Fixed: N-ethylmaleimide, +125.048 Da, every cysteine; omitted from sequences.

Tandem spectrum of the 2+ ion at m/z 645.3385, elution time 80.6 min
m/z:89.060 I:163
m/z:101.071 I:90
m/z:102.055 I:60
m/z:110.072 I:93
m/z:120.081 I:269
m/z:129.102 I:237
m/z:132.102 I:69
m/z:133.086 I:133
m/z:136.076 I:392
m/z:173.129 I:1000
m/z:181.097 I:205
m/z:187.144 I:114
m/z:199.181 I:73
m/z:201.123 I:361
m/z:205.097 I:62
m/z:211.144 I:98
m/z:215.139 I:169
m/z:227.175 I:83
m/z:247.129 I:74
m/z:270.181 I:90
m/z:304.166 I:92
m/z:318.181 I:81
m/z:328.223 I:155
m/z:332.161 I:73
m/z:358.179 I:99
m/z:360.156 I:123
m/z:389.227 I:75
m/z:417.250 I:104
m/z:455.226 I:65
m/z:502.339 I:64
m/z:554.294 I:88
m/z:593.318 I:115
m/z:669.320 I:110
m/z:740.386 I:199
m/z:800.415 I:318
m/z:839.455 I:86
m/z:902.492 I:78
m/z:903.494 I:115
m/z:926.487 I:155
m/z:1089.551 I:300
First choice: TVYSVFGFSFK(+8.01)
Probability correct: 99%
Mods: a heavy SILAC label on K11; Elemental formula: C58[13C]6H88N10[15N]2O16; Intensity explained: 49%; Backbone bonds with an ion: 6 of 10; Observed mass: 1288.662 Da; Order not fixed by the main ion series: T1-V2, G7-F8, S9-K11
Peak annotations:
m/z:89.060 I:163 annotation:none
m/z:101.071 I:90 annotation:none
m/z:102.055 I:60 annotation:none
m/z:110.072 I:93 annotation:none
m/z:120.081 I:269 annotation:F immonium
m/z:129.102 I:237 annotation:none
m/z:132.102 I:69 annotation:none
m/z:133.086 I:133 annotation:none
m/z:136.076 I:392 annotation:Y immonium
m/z:173.129 I:1000 annotation:a2+
m/z:181.097 I:205 annotation:none
m/z:187.144 I:114 annotation:none
m/z:199.181 I:73 annotation:none
m/z:201.123 I:361 annotation:b2+
m/z:205.097 I:62 annotation:int FG
m/z:211.144 I:98 annotation:none
m/z:215.139 I:169 annotation:none
m/z:227.175 I:83 annotation:none
m/z:247.129 I:74 annotation:none
m/z:270.181 I:90 annotation:none
m/z:304.166 I:92 annotation:int VFG
m/z:318.181 I:81 annotation:none
m/z:328.223 I:155 annotation:none
m/z:332.161 I:73 annotation:none
m/z:358.179 I:99 annotation:none
m/z:360.156 I:123 annotation:none
m/z:389.227 I:75 annotation:y3+
m/z:417.250 I:104 annotation:none
m/z:455.226 I:65 annotation:none
m/z:502.339 I:64 annotation:none
m/z:554.294 I:88 annotation:none
m/z:593.318 I:115 annotation:y5+
m/z:669.320 I:110 annotation:none
m/z:740.386 I:199 annotation:y6+
m/z:800.415 I:318 annotation:none
m/z:839.455 I:86 annotation:y7+
m/z:902.492 I:78 annotation:none
m/z:903.494 I:115 annotation:none
m/z:926.487 I:155 annotation:y8+
m/z:1089.551 I:300 annotation:y9+

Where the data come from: Digest: trypsin. For these measurements the instrument was Q Exactive HF and fragmentation was done by HCD.